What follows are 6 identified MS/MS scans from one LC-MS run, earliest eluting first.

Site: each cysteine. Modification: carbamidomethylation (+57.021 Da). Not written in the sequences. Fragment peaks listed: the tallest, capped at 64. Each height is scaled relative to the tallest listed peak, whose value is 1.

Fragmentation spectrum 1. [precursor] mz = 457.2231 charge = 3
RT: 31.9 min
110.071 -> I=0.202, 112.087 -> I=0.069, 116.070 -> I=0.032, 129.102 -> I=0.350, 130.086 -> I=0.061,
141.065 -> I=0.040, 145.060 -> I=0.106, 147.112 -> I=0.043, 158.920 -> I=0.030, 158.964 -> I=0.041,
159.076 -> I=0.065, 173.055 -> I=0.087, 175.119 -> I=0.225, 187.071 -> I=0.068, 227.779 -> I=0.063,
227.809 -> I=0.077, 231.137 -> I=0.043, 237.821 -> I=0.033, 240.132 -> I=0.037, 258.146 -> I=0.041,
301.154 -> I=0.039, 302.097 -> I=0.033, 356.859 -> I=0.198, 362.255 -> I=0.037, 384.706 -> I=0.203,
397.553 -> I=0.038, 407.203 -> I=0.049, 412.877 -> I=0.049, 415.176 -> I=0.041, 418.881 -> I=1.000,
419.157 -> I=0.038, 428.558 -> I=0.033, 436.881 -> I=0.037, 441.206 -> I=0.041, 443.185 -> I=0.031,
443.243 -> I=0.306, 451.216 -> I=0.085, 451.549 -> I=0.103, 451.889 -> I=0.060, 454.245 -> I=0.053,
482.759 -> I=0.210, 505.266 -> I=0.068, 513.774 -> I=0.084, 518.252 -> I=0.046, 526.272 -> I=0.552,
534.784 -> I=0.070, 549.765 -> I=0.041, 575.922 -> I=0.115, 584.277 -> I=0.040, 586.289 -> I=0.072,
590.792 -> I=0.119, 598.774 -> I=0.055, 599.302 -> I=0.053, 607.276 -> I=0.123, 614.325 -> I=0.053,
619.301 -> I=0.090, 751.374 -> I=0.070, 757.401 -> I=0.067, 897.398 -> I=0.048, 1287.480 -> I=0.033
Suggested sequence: DGESGRPGRPGER (very likely)
Explained intensity: 54% | Bond coverage: 5 of 12 | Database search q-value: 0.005 | Source protein: Collagen alpha-1(III) chain (Col3a1, P08121) | Residues: 229-241 | Protein's organism: Mus musculus
Identified fragments:
* 112.087 = imm R-17
* 145.060 = a2
* 173.055 = b2
* 175.119 = y1
* 302.097 = b3
* 356.859 = y10^3+
* 384.706 = y7^2+
* 418.881 = y12^3+
* 441.206 = y4-17
* 451.216 = precursor-18^3+
* 451.549 = precursor-17^3+
* 454.245 = y8-17^2+
* 482.759 = y9-17^2+
* 526.272 = y10-17^2+
* 534.784 = y10^2+
* 590.792 = y11-17^2+
* 599.302 = y11^2+
* 619.301 = y12-17^2+
* 751.374 = y7-17

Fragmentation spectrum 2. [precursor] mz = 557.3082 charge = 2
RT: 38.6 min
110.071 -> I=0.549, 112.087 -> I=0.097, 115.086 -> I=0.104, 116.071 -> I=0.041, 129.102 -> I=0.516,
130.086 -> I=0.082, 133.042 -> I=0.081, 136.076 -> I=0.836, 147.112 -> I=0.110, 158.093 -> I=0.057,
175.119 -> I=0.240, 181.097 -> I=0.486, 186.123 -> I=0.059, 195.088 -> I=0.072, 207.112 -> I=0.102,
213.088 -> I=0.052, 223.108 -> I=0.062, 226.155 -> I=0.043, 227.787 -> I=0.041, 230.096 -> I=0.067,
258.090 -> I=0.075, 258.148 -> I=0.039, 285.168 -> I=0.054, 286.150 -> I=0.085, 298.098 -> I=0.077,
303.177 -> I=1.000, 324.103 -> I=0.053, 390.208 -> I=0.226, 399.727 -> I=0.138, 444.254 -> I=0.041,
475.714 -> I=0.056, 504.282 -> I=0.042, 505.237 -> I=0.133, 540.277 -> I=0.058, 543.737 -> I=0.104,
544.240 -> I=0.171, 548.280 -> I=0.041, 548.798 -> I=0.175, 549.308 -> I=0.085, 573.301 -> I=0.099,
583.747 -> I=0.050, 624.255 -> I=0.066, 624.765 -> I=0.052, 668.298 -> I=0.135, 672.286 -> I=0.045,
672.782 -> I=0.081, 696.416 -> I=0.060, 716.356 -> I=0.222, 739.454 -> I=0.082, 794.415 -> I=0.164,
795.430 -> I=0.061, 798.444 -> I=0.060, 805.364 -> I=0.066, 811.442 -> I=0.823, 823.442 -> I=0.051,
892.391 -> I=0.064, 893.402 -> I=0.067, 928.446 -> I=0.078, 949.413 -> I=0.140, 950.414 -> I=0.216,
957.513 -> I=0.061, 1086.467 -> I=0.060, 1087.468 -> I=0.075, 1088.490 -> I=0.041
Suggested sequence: RVQQLADQR (near certain)
Explained intensity: 30% | Bond coverage: 4 of 8 | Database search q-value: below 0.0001 | Source protein: UDP-N-acetylhexosamine pyrophosphorylase-like protein 1 (Uap1l1, Q3TW96) | Residues: 148-156 | Protein's organism: Mus musculus
Identified fragments:
* 112.087 = imm R-17
* 158.093 = y1-17
* 175.119 = y1
* 285.168 = y2-18
* 286.150 = y2-17
* 303.177 = y2
* 548.798 = precursor-17^2+
* 696.416 = b6
* 794.415 = b7-17
* 811.442 = b7
* 957.513 = y8

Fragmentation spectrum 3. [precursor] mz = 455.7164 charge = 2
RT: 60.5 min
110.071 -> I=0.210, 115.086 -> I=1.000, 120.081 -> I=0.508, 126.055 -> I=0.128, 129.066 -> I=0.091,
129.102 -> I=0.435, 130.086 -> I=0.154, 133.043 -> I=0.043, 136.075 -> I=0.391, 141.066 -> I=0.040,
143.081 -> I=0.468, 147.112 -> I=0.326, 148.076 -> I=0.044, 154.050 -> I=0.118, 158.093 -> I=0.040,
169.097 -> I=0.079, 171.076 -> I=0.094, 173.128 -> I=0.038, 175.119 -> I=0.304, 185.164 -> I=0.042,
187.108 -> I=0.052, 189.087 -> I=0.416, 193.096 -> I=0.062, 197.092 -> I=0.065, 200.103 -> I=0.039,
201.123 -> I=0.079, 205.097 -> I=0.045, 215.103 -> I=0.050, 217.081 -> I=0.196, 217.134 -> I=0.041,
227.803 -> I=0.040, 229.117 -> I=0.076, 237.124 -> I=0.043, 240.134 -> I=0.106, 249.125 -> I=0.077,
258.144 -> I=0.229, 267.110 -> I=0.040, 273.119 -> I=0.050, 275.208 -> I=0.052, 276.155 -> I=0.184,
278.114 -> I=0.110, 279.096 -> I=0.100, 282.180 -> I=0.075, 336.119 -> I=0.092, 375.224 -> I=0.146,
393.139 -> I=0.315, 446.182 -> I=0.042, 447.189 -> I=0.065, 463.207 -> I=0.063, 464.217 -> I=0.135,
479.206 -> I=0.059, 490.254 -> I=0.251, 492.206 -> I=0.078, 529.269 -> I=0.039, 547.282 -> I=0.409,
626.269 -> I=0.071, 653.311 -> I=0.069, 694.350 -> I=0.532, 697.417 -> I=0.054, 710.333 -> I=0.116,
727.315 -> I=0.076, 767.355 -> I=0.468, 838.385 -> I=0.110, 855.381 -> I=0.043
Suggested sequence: SEFGSLDR (near certain)
Explained intensity: 29% | Bond coverage: 3 of 7 | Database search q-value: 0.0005 | Source protein: Transport and Golgi organization protein 1 homolog (Mia3, Q8BI84) | Residues: 1729-1736 | Protein's organism: Mus musculus
Identified fragments:
* 120.081 = imm F
* 158.093 = y1-17
* 175.119 = y1
* 189.087 = a2
* 217.081 = b2
* 237.124 = y4-17^2+
* 240.134 = GSL-18 internal
* 258.144 = GSL internal
* 273.119 = y2-17
* 529.269 = y5-18
* 547.282 = y5
* 694.350 = y6

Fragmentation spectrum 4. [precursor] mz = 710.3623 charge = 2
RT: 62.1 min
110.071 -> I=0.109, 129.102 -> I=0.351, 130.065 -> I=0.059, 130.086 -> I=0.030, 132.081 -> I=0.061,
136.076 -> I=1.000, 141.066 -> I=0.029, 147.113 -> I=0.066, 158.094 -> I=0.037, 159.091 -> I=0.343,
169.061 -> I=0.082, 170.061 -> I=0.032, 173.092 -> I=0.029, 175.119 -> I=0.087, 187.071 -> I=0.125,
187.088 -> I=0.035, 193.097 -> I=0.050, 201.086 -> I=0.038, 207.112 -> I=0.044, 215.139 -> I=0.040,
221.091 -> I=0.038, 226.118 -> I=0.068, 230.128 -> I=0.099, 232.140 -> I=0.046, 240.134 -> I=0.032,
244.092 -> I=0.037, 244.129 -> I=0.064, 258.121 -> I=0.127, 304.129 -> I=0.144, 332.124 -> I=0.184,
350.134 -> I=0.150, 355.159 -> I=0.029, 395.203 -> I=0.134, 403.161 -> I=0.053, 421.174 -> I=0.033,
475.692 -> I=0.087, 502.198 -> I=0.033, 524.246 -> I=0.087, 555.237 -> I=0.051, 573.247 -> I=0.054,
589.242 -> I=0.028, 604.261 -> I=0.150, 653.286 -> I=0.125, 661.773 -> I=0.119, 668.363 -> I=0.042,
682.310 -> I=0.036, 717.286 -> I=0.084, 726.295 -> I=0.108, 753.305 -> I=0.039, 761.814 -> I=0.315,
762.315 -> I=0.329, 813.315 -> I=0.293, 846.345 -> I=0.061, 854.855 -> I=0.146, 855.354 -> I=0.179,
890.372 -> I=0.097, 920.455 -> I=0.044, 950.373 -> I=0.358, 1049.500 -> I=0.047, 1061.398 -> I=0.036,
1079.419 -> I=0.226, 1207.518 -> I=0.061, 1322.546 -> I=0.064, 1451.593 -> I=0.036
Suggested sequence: ELKESLSEVEEK (very likely)
Explained intensity: 8% | Bond coverage: 3 of 11 | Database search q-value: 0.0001 | Source protein: Leucine-rich repeat flightless-interacting protein 2 (Lrrfip2, A0A668KLE1) | Residues: 368-379 | Protein's organism: Mus musculus
Identified fragments:
* 129.102 = y1-18
* 130.086 = y1-17
* 147.113 = y1
* 215.139 = a2
* 920.455 = y8
* 1049.500 = y9
Further peaks fit a co-eluting peptide: EGYAWAEDKEHCEEYGR (3+), giving y1 175.119, b2 187.071, y2 232.140, b3 350.134, y3 395.203, b4 421.174, y4 524.246, y5 653.286, y6 813.315, y7 950.373, y8 1079.419, y9 1207.518, y10 1322.546, y11 1451.593

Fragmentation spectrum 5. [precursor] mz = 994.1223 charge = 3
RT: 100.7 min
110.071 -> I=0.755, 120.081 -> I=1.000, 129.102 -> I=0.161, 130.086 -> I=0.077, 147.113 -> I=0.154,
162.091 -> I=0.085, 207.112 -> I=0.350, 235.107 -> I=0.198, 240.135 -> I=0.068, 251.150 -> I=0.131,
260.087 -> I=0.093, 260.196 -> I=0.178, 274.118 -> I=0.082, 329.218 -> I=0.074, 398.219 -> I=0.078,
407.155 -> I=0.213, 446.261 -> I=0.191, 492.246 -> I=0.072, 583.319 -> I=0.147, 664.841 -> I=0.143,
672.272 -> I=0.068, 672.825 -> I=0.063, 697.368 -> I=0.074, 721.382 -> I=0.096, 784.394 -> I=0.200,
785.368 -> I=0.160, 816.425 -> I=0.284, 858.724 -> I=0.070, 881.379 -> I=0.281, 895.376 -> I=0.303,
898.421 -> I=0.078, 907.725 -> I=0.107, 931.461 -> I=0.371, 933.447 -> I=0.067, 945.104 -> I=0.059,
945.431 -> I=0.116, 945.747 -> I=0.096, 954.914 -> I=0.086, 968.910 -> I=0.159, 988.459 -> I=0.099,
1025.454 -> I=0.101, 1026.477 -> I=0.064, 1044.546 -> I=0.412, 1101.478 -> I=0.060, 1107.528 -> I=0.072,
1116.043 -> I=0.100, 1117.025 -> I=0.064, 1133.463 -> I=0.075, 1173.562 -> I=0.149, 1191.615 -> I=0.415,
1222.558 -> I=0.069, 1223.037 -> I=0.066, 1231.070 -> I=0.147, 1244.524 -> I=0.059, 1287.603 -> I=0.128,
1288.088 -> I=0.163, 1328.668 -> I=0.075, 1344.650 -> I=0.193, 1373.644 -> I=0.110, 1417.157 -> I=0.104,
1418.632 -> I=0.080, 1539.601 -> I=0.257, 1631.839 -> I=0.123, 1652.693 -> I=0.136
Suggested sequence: FSGDLDDQTCREDLHFLFSNHGEIK (near certain)
Explained intensity: 71% | Bond coverage: 16 of 24 | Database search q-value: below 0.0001 | Source protein: Lupus La protein homolog (Ssb, P32067) | Residues: 235-259 | Protein's organism: Mus musculus
Identified fragments:
* 110.071 = imm H
* 120.081 = imm F
* 129.102 = y1-18
* 130.086 = y1-17
* 147.113 = y1
* 207.112 = a2
* 235.107 = b2
* 251.150 = LH internal
* 260.087 = SGD internal
* 260.196 = y2
* 274.118 = b3-18
* 398.219 = LHF internal
* 407.155 = b4
* 446.261 = y4
* 583.319 = y5
* 664.841 = y11^2+
* 697.368 = y6
* 721.382 = y12^2+
* 784.394 = y7
* 895.376 = b15^2+
* 931.461 = y8
* 945.104 = y24^3+
* 945.431 = y24^3+ iso1
* 968.910 = b16^2+
* 1025.454 = b17^2+
* 1044.546 = y9
* 1107.528 = y18-17^2+
* 1116.043 = y18^2+
* 1191.615 = y10
* 1222.558 = y20-17^2+
* 1231.070 = y20^2+
* 1287.603 = y21^2+
* 1328.668 = y11
* 1417.157 = y24^2+
* 1539.601 = b13
* 1652.693 = b14

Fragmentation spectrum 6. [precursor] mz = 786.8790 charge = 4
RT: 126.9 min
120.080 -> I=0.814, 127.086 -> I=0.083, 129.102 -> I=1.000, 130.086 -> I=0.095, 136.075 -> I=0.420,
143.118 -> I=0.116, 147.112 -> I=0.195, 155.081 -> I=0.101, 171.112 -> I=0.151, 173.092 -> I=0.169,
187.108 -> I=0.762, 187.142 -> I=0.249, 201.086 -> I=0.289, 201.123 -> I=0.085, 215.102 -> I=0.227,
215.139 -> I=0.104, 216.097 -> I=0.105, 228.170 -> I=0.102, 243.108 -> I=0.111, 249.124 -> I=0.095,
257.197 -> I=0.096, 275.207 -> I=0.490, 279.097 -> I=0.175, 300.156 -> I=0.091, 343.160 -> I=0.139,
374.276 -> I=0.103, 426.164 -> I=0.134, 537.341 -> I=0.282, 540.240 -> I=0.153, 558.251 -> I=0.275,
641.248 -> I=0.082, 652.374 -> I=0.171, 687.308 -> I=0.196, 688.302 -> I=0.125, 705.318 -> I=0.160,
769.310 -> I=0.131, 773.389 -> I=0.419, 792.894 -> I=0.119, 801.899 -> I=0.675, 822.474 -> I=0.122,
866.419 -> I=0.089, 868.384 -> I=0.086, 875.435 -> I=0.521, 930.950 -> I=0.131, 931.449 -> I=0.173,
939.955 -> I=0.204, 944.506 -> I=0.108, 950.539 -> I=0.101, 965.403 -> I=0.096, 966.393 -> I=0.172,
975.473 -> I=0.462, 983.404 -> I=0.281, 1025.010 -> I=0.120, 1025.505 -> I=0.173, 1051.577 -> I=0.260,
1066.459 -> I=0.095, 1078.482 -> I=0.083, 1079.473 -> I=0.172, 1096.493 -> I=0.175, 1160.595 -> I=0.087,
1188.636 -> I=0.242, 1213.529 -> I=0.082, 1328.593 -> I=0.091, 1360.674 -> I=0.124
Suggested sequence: DVQNTFYDIVAEFGPMEHTQAVDYVKK (near certain)
Explained intensity: 86% | Bond coverage: 19 of 26 | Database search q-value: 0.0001 | Source protein: NADPH--cytochrome P450 reductase (Por, P37040) | Residues: 639-665 | Protein's organism: Mus musculus
Identified fragments:
* 120.080 = imm F
* 127.086 = GP-28 internal
* 129.102 = y1-18
* 130.086 = y1-17
* 136.075 = imm Y
* 143.118 = VA-28 internal
* 147.112 = y1
* 155.081 = GP internal
* 171.112 = VA internal
* 173.092 = AE-28 internal
* 187.108 = a2
* 201.086 = AE internal
* 215.102 = b2
* 216.097 = NT internal
* 228.170 = VK internal
* 243.108 = QN internal
* 249.124 = TF internal
* 257.197 = y2-18
* 275.207 = y2
* 279.097 = YD internal
* 300.156 = VAE internal
* 343.160 = b3
* 374.276 = y3
* 426.164 = FYD internal
* 537.341 = y4
* 540.240 = b5-18
* 558.251 = b5
* 687.308 = b6-18
* 705.318 = b6
* 773.389 = y13^2+
* 792.894 = y14-18^2+
* 801.899 = y14^2+
* 822.474 = y7
* 868.384 = b7
* 875.435 = y15^2+
* 930.950 = y16-18^2+
* 931.449 = y16-17^2+
* 939.955 = y16^2+
* 965.403 = b8-18
* 975.473 = y17^2+
* 983.404 = b8
* 1025.010 = y18^2+
* 1025.505 = y18^2+ iso1
* 1051.577 = y9
* 1078.482 = b9-18
* 1079.473 = b9-17
* 1096.493 = b9
* 1188.636 = y10

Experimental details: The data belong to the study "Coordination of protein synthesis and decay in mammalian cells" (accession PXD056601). Taxon: Mus musculus. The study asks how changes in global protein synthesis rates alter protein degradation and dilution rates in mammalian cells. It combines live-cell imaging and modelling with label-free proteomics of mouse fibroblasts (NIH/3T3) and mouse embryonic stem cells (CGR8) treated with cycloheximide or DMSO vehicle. Proteins were digested with trypsin. Instrument used: Orbitrap Exploris 480. Fragmentation used: HCD.